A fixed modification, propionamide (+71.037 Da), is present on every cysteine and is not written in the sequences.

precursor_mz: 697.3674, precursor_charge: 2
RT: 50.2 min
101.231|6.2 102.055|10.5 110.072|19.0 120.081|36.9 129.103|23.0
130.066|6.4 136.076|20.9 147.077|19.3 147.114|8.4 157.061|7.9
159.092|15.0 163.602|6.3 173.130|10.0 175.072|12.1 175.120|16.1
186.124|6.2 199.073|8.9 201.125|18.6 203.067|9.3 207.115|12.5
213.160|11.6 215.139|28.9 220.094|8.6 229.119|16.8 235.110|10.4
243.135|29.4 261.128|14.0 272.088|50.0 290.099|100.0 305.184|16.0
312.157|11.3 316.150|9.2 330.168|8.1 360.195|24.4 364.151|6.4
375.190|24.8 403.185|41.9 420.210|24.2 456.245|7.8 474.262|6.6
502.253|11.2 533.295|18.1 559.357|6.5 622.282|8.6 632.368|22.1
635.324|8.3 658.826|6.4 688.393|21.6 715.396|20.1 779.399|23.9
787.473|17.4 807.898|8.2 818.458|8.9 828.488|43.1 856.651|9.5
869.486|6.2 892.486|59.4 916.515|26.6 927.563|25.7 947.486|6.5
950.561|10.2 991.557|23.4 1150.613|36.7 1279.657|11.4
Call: SSDLVLM[+15.9949]VLDASK [0.99]
Elemental formula: C59H104N14O22S | Monoisotopic mass: 1392.7170 Da | Precursor mass error: +2.3 ppm | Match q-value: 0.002 | Residues the ladder does not order: A11-S12
Interpreted peaks:
290.099,b3
892.486,y8
272.088,b3-H2O
828.488,y8-CH4SO
403.185,b4
375.190,a4
360.195,VLM[+15.9949] internal
420.210,y4
779.399,y7
991.557,y9
129.103,y1-H2O
632.368,y6
147.077,a2
533.295,y5
305.184,y3
175.072,b2
502.253,b5
316.150,SDL internal
147.114,y1
157.061,b2-H2O

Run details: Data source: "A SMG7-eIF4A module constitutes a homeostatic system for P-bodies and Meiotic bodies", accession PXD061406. The sample material stems from Arabidopsis thaliana. Immunoprecipitation of MYC-tagged SMG7 from Arabidopsis tissues, with a wild-type control, to identify SMG7 interactors such as eIF4A. Each gel lane was cut into 30 bands analysed separately by LC-MS/MS. The digestion used trypsin. Fragmentation was carried out by HCD, with LTQ Orbitrap Elite as the instrument.